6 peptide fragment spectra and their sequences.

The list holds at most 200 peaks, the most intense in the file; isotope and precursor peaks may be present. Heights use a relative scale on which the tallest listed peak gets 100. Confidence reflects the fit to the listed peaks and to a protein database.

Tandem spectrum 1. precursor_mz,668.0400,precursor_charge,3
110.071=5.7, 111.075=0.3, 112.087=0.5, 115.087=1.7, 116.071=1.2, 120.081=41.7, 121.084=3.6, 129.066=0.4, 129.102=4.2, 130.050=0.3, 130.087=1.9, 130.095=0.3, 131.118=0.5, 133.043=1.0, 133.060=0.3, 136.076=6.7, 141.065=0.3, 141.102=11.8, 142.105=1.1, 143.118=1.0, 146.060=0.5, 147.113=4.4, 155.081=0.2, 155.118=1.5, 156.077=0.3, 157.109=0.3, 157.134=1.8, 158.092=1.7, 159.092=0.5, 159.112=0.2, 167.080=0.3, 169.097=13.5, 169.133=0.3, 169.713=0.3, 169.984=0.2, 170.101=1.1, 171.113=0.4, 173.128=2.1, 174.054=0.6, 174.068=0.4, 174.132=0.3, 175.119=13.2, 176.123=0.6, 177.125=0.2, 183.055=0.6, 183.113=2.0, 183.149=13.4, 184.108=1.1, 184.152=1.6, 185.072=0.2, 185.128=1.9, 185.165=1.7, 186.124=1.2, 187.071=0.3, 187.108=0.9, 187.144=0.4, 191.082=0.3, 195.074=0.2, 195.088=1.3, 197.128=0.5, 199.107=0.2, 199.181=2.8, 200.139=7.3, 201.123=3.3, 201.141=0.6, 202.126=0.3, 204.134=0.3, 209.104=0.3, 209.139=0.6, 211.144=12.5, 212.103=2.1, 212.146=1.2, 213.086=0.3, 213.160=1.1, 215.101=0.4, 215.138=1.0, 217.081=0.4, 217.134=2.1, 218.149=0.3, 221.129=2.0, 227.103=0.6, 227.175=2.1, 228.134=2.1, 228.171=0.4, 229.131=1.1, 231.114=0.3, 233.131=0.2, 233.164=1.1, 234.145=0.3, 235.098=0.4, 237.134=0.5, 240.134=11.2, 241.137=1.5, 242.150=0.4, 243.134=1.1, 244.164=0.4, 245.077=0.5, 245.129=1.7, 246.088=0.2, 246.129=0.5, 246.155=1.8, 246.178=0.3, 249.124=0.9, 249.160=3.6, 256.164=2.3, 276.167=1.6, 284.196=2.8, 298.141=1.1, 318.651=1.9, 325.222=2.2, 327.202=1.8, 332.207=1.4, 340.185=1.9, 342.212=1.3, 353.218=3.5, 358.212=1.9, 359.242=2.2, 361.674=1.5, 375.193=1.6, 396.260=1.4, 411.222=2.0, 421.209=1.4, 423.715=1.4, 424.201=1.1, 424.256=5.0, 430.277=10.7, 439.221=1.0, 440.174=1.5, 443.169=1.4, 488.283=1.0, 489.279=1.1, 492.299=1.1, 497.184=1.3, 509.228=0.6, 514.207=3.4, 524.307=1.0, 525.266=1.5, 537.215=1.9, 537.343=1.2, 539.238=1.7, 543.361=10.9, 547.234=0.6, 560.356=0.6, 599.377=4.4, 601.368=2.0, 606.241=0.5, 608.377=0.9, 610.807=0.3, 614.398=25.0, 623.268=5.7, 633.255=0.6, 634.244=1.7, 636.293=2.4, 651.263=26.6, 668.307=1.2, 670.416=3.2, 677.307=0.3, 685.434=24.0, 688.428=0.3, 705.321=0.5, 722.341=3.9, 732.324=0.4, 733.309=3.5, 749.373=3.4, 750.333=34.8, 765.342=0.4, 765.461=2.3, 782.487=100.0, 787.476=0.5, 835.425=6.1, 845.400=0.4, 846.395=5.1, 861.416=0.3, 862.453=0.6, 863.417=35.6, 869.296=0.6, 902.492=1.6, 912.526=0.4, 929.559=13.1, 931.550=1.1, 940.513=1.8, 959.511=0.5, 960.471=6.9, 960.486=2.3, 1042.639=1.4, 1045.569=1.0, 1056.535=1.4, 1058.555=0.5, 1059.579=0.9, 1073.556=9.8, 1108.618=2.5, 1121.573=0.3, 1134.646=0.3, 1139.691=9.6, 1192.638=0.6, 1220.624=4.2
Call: NPC(cam)AAHVLPLFPAALALAR (0.99)
Bonds covered: 16 of 18; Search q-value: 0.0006; Measured neutral mass: 2001.098 Da
Fragment ions: 175.119 (y1); 246.155 (y2); 359.242 (y3); 430.277 (y4); 543.361 (y5); 614.398 (y6); 685.434 (y7); 782.487 (y8); 929.559 (y9); 1042.639 (y10); 1139.691 (y11); 212.103 (b2); 443.169 (b4); 514.207 (b5); 651.263 (b6); 750.333 (b7); 863.417 (b8); 960.471 (b9); 1073.556 (b10); 1220.624 (b11); 157.109 (y1-H2O); 158.092 (y1-NH3); 229.131 (y2-NH3); 342.212 (y3-NH3); 765.461 (y8-NH3); 912.526 (y9-NH3); 195.074 (b2-NH3); 497.184 (b5-NH3); 633.255 (b6-H2O); 634.244 (b6-NH3); 732.324 (b7-H2O); 733.309 (b7-NH3); 845.400 (b8-H2O); 846.395 (b8-NH3); 1056.535 (b10-NH3); 184.108 (a2); 623.268 (a6); 722.341 (a7); 835.425 (a8); 141.102 (internal PA-CO); 157.134 (internal AL-CO); 169.097 (internal PA); 183.149 (internal LP-CO); 185.128 (internal AL); 185.165 (internal VL-CO); 209.104 (internal AH); 209.139 (internal HV-CO); 211.144 (internal LP); 213.160 (internal VL); 217.134 (internal FP-CO); 237.134 (internal HV); 240.134 (internal PAA); 245.129 (internal FP); 256.164 (internal AAL); 327.202 (internal AALA); 353.218 (internal PAAL); 358.212 (internal PLF); 424.256 (internal PAALA); 440.174 (internal C(cam)AAH); 636.293 (internal PC(cam)AAHV); 110.071 (H immonium); 112.087 (R-NH3 immonium); 120.081 (F immonium); 133.043 (C(cam) immonium); 111.075 (H immonium iso1); 121.084 (F immonium iso1); 142.105 (internal PA-CO iso1); 176.123 (y1 iso1); 184.152 (internal LP-CO iso1); 212.146 (internal LP iso1); 241.137 (internal PAA iso1)

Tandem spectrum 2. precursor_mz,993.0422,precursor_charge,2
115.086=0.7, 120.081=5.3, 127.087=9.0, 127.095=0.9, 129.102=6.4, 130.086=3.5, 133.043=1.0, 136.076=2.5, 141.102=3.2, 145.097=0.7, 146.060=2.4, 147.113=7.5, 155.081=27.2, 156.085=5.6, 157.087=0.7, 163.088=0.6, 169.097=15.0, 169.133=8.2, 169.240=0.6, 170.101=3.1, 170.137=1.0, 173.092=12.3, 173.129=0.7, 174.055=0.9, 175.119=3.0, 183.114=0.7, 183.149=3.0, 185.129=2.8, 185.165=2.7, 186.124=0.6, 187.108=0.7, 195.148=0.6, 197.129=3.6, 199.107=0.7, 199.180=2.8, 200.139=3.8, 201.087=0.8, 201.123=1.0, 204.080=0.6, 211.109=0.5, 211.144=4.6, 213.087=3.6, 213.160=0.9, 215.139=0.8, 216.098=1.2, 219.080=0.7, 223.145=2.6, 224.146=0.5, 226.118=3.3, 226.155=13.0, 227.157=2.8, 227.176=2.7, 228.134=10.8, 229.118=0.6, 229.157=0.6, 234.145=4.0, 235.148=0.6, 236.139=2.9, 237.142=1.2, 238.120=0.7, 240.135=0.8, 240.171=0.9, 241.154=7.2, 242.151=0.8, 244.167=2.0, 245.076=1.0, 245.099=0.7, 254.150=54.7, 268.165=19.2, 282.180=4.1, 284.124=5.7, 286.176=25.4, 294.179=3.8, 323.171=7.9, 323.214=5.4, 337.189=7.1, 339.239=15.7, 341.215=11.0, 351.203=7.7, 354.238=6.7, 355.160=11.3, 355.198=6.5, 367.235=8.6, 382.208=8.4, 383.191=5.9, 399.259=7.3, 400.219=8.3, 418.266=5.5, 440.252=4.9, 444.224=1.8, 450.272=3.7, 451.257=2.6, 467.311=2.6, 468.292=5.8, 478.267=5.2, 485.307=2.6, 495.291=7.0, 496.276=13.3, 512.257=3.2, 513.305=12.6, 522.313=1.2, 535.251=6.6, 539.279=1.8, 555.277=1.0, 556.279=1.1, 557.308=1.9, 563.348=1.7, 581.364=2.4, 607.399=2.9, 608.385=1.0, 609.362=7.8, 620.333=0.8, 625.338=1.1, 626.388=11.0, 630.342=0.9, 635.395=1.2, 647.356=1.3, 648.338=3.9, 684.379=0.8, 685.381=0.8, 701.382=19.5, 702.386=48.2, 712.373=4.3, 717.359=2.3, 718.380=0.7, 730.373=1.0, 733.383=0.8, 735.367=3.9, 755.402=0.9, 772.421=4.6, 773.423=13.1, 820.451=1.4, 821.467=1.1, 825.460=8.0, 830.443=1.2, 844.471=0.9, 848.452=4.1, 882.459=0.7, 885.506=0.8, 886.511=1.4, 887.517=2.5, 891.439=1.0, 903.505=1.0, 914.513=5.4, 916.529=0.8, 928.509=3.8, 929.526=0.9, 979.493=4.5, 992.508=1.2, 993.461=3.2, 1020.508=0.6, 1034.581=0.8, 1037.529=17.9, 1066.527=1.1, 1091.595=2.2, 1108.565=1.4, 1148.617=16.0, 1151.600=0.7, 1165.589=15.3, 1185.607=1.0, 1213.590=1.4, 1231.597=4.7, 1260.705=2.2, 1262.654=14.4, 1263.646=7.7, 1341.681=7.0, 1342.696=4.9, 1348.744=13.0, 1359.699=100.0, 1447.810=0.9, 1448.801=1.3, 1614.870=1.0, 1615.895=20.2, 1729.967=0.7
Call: TALLNIPPGAPDLSIMSFK (0.99)
Bonds covered: 15 of 18; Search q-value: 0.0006; Measured neutral mass: 1984.070 Da
Fragment ions: 147.113 (y1); 294.179 (y2); 512.257 (y4); 625.338 (y5); 712.373 (y6); 825.460 (y7); 1037.529 (y9); 1108.565 (y10); 1165.589 (y11); 1262.654 (y12); 1359.699 (y13); 173.092 (b2); 286.176 (b3); 399.259 (b4); 513.305 (b5); 626.388 (b6); 129.102 (y1-H2O); 130.086 (y1-NH3); 1020.508 (y9-NH3); 1341.681 (y13-H2O); 155.081 (b2-H2O); 268.165 (b3-H2O); 495.291 (b5-H2O); 496.276 (b5-NH3); 608.385 (b6-H2O); 609.362 (b6-NH3); 145.097 (a2); 485.307 (a5); 226.118 (internal PGA); 284.124 (internal APD); 323.171 (internal PPGA); 535.251 (internal PPGAPD); 120.081 (F immonium); 156.085 (b2-H2O iso1); 157.087 (b2-H2O iso2); 1342.696 (y13-H2O iso1)

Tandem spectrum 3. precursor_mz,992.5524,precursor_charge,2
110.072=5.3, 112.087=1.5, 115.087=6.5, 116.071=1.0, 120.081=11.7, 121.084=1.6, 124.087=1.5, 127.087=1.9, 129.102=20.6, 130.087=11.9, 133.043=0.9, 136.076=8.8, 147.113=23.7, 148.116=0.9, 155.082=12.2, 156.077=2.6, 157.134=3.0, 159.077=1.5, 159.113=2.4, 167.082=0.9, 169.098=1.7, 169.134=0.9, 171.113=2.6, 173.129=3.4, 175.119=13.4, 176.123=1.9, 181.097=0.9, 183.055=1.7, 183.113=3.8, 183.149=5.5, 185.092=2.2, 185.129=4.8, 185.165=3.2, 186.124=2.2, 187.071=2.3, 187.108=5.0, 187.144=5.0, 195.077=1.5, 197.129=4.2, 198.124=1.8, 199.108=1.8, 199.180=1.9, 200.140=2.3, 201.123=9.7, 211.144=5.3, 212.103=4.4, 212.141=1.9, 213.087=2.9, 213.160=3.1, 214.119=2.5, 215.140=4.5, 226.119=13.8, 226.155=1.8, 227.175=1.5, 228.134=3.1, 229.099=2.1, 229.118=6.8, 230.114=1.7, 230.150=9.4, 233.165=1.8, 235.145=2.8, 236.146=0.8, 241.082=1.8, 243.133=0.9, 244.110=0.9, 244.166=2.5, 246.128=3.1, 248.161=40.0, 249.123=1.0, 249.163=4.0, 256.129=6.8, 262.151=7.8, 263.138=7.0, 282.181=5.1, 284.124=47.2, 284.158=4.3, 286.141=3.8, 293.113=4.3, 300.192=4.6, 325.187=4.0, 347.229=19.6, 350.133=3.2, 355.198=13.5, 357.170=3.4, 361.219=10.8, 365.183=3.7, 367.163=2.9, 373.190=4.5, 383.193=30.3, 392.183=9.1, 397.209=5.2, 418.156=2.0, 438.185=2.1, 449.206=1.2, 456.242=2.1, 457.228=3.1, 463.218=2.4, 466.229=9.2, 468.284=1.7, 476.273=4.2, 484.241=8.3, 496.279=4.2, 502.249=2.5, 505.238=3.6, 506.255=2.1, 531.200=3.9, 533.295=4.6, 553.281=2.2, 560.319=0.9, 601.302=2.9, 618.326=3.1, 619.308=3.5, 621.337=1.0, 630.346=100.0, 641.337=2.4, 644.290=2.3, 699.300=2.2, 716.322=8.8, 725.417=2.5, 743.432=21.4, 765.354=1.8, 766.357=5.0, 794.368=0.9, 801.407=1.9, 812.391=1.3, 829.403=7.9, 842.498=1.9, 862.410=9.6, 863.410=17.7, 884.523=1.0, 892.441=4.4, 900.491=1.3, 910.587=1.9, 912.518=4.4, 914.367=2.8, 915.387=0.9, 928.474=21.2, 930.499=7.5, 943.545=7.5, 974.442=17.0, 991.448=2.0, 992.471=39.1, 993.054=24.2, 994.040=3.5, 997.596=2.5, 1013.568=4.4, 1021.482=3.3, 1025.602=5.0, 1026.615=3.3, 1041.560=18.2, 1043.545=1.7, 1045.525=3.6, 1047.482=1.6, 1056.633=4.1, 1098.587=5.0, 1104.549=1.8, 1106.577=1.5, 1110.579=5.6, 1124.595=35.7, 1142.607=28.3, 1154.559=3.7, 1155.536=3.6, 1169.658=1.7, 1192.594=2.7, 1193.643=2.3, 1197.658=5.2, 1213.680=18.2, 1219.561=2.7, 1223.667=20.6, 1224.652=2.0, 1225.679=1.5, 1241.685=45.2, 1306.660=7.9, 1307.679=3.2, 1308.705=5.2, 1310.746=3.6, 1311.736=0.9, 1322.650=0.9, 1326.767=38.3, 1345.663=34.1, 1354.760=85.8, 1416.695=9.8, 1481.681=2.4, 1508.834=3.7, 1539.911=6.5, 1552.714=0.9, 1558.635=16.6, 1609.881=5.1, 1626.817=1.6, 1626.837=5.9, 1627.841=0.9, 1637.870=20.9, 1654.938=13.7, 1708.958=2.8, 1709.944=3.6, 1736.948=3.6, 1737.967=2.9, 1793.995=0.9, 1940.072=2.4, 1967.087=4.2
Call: TLDDRDIVITVLPGEVTK (0.99)
Bonds covered: 15 of 17; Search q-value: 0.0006; Measured neutral mass: 1983.090 Da
Fragment ions: 147.113 (y1); 248.161 (y2); 347.229 (y3); 476.273 (y4); 533.295 (y5); 630.346 (y6); 743.432 (y7); 842.498 (y8); 943.545 (y9); 1056.633 (y10); 1539.911 (y14); 1654.938 (y15); 215.140 (b2); 716.322 (b6); 829.403 (b7); 928.474 (b8); 1041.560 (b9); 1142.607 (b10); 1241.685 (b11); 621.337 (b11²⁺); 1354.760 (b12); 1508.834 (b14); 1637.870 (b15); 1736.948 (b16); 129.102 (y1-H2O); 130.087 (y1-NH3); 230.150 (y2-H2O); 725.417 (y7-H2O); 197.129 (b2-H2O); 699.300 (b6-NH3); 1124.595 (b10-H2O); 1223.667 (b11-H2O); 1224.652 (b11-NH3); 187.144 (a2); 801.407 (a7); 1013.568 (a9); 1213.680 (a11); 1326.767 (a12); 1609.881 (a15); 1708.958 (a16); 127.087 (internal PG-CO); 155.082 (internal PG); 159.077 (internal GE-CO); 173.129 (internal TV-CO); 183.113 (internal TV-H2O); 183.149 (internal LP-CO); 185.165 (internal IV-CO); 187.071 (internal GE); 201.123 (internal TV); 211.144 (internal LP); 213.160 (internal IV); 229.118 (internal LD); 284.124 (internal PGE); 286.141 (internal GEV); 383.193 (internal PGEV); 397.209 (internal LPGE); 484.241 (internal PGEVT); 112.087 (R-NH3 immonium); 148.116 (y1 iso1); 249.163 (y2 iso1)

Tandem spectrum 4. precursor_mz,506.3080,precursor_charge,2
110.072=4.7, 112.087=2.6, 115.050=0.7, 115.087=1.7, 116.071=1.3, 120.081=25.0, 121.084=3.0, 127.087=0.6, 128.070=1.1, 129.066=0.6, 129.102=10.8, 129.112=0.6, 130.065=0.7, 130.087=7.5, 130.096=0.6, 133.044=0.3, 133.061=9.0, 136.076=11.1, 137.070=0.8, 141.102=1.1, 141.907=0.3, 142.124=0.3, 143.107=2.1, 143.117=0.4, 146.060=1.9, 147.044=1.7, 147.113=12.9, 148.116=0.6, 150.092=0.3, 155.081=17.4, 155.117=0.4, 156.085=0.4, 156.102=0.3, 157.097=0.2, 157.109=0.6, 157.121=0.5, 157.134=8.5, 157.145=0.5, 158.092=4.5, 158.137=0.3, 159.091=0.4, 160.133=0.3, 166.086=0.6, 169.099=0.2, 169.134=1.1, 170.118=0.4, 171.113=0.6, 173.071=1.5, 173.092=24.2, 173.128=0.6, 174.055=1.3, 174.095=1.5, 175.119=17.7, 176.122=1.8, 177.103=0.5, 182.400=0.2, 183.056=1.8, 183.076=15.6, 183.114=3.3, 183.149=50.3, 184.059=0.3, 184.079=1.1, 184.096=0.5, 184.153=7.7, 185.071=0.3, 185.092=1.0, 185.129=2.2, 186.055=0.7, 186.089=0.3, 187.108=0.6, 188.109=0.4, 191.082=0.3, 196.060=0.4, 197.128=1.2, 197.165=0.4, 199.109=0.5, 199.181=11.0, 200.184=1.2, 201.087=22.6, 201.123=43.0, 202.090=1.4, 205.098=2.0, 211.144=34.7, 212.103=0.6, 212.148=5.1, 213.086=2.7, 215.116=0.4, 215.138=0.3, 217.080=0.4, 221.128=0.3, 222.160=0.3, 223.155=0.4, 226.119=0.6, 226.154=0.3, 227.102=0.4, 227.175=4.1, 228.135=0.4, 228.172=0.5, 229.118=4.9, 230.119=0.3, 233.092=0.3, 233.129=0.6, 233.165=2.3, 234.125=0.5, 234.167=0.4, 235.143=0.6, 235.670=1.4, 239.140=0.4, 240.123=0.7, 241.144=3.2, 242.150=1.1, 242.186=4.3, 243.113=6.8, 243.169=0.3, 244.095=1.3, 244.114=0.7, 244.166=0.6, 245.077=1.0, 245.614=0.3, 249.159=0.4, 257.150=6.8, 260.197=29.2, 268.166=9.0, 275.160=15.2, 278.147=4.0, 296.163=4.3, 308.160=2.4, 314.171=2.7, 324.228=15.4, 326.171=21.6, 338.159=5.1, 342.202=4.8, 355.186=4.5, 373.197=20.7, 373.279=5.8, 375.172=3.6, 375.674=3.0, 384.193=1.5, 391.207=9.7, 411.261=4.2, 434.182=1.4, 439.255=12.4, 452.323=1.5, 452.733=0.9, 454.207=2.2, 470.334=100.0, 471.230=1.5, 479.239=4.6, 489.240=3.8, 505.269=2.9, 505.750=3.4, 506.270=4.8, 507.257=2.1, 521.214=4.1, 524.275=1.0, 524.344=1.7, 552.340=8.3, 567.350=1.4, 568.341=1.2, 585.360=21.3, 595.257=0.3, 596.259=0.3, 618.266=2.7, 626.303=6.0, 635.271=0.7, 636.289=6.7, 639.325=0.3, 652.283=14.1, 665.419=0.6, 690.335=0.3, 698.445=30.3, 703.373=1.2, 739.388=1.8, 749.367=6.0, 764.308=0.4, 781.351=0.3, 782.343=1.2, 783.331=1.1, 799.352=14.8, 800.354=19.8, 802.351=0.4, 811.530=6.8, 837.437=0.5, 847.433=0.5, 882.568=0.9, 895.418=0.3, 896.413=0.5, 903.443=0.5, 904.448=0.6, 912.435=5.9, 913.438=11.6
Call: EAILDPLLK (0.99)
Bonds covered: 8 of 8; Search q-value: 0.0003; Measured neutral mass: 1010.601 Da
Fragment ions: 147.113 (y1); 260.197 (y2); 373.279 (y3); 470.334 (y4); 235.670 (y4²⁺); 585.360 (y5); 698.445 (y6); 811.530 (y7); 882.568 (y8); 201.087 (b2); 314.171 (b3); 129.102 (y1-H2O); 130.087 (y1-NH3); 242.186 (y2-H2O); 243.169 (y2-NH3); 452.323 (y4-H2O); 567.350 (y5-H2O); 183.076 (b2-H2O); 296.163 (b3-H2O); 524.275 (b5-H2O); 173.092 (a2); 324.228 (internal PLL); 326.171 (internal LDP); 342.202 (internal ILD); 439.255 (internal ILDP); 148.116 (y1 iso1); 174.095 (a2 iso1); 202.090 (b2 iso1)

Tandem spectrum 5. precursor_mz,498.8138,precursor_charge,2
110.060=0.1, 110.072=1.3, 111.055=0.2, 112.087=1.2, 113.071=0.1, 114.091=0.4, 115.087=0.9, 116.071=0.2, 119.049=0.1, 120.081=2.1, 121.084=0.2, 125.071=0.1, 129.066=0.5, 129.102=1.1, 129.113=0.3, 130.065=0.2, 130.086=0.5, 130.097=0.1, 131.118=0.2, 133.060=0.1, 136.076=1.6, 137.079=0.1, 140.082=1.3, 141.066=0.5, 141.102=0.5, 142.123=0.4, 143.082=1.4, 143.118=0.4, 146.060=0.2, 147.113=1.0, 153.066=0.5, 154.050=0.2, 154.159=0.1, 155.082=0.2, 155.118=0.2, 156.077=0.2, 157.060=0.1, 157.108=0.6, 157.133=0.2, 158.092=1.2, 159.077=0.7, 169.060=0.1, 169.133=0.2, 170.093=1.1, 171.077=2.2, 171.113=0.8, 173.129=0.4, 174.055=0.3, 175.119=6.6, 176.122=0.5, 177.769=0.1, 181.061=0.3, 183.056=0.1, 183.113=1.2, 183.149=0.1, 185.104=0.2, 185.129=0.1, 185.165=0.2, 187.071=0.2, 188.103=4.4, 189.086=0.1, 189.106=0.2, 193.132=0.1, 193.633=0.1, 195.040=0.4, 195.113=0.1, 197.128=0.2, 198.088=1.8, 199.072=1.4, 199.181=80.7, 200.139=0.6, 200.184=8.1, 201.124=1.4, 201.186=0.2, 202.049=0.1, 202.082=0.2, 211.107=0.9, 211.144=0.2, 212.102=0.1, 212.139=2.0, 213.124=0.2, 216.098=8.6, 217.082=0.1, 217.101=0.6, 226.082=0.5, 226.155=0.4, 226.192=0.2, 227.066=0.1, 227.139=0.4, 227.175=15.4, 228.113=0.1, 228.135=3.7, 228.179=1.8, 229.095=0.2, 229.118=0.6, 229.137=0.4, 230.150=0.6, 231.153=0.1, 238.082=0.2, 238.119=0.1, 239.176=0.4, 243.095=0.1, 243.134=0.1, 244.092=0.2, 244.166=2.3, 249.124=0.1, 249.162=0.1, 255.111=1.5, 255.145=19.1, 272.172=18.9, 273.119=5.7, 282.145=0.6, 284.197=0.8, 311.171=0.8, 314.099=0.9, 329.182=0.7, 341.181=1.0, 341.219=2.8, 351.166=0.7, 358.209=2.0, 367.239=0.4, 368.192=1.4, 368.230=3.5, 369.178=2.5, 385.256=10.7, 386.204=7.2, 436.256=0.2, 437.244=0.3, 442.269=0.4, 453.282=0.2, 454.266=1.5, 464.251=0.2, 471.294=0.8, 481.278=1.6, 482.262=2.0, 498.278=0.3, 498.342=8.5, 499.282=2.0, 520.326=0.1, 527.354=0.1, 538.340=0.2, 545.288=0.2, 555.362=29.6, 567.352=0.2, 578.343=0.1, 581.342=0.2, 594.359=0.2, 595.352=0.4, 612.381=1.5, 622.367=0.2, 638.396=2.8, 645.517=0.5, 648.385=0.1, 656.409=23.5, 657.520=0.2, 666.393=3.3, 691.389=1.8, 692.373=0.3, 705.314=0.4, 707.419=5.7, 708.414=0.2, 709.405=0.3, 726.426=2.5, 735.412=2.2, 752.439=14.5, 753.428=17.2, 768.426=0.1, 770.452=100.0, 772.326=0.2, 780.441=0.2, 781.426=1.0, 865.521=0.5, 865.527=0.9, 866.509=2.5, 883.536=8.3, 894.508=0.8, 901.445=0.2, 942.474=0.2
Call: LINTGLLPR (0.99)
Bonds covered: 7 of 8; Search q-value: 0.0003; Measured neutral mass: 995.613 Da
Fragment ions: 175.119 (y1); 272.172 (y2); 385.256 (y3); 555.362 (y5); 656.409 (y6); 770.452 (y7); 883.536 (y8); 227.175 (b2); 341.219 (b3); 442.269 (b4); 157.108 (y1-H2O); 158.092 (y1-NH3); 255.145 (y2-NH3); 368.230 (y3-NH3); 538.340 (y5-NH3); 638.396 (y6-H2O); 752.439 (y7-H2O); 753.428 (y7-NH3); 865.527 (y8-H2O); 866.509 (y8-NH3); 481.278 (b5-H2O); 482.262 (b5-NH3); 594.359 (b6-H2O); 199.181 (a2); 141.066 (internal TG-H2O); 143.118 (internal GL-CO); 159.077 (internal TG); 171.113 (internal GL); 183.149 (internal LP-CO); 188.103 (internal NT-CO); 198.088 (internal NT-H2O); 200.139 (internal IN-CO); 211.144 (internal LP); 216.098 (internal NT); 228.135 (internal IN); 255.111 (internal NTG-H2O); 273.119 (internal NTG); 284.197 (internal GLL); 311.171 (internal INT-H2O); 329.182 (internal INT); 386.204 (internal INTG); 112.087 (R-NH3 immonium); 129.113 (R immonium); 176.122 (y1 iso1); 189.106 (internal NT-CO iso1); 200.184 (a2 iso1); 201.186 (a2 iso2); 217.101 (internal NT iso1); 228.179 (b2 iso1)

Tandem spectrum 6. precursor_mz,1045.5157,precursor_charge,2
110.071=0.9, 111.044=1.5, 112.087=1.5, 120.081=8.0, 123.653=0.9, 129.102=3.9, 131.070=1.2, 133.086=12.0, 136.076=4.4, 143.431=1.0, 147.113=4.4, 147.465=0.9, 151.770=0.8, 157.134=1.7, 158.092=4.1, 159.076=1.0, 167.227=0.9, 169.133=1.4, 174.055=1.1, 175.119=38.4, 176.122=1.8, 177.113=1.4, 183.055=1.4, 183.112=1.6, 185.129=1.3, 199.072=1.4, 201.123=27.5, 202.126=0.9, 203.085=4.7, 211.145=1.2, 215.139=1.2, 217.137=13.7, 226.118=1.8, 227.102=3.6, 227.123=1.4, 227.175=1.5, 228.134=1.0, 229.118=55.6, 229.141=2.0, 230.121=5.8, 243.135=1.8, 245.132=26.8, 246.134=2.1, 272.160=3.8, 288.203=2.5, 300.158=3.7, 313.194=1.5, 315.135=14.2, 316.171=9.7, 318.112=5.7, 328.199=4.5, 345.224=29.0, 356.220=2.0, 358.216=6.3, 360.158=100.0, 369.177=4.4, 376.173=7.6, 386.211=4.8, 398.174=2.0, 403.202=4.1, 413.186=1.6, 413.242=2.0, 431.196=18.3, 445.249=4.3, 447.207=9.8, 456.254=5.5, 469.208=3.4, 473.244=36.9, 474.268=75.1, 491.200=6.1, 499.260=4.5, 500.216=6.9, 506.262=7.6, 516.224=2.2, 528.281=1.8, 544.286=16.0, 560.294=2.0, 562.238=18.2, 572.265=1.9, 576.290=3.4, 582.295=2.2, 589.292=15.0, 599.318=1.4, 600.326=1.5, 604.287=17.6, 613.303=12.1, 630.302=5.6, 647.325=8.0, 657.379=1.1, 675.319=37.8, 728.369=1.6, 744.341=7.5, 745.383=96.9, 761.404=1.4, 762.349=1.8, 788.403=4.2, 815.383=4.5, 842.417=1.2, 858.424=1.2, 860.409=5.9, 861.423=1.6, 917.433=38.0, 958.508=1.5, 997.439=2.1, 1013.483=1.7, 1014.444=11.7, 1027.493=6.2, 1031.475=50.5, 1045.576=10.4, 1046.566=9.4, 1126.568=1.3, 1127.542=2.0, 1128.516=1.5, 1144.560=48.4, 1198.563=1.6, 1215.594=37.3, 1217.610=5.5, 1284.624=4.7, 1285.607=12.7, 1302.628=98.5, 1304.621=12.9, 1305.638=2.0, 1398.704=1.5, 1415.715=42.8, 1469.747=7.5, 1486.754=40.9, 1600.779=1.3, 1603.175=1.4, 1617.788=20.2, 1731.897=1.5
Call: DIMLMAISALNGDGVDEGIR (0.99)
Bonds covered: 17 of 19; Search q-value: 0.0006; Measured neutral mass: 2089.017 Da
Fragment ions: 175.119 (y1); 288.203 (y2); 345.224 (y3); 474.268 (y4); 589.292 (y5); 745.383 (y7); 860.409 (y8); 917.433 (y9); 1031.475 (y10); 1144.560 (y11); 1215.594 (y12); 1302.628 (y13); 1415.715 (y14); 1486.754 (y15); 1617.788 (y16); 229.118 (b2); 360.158 (b3); 473.244 (b4); 604.287 (b5); 675.319 (b6); 788.403 (b7); 158.092 (y1-NH3); 328.199 (y3-NH3); 456.254 (y4-H2O); 572.265 (y5-NH3); 1014.444 (y10-NH3); 1127.542 (y11-NH3); 1198.563 (y12-NH3); 1284.624 (y13-H2O); 1285.607 (y13-NH3); 201.123 (a2); 445.249 (a4); 576.290 (a5); 647.325 (a6); 157.134 (internal AI-CO); 159.076 (internal SA); 185.129 (internal AI); 203.085 (internal MA); 217.137 (internal IM-CO); 228.134 (internal LN); 245.132 (internal IM); 272.160 (internal AIS); 300.158 (internal EGI); 316.171 (internal LMA); 358.216 (internal IML); 376.173 (internal MLM); 403.202 (internal MAIS); 447.207 (internal MLMA); 112.087 (R-NH3 immonium); 176.122 (y1 iso1); 202.126 (a2 iso1); 230.121 (b2 iso1); 246.134 (internal IM iso1)

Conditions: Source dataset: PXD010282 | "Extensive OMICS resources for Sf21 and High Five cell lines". Organisms in this study: Spodoptera frugiperda and Trichoplusia ni. Enzyme used for proteolysis: trypsin. These are deconvoluted peaks, so an ion of higher charge, the precursor included, can appear at its 1+ m/z.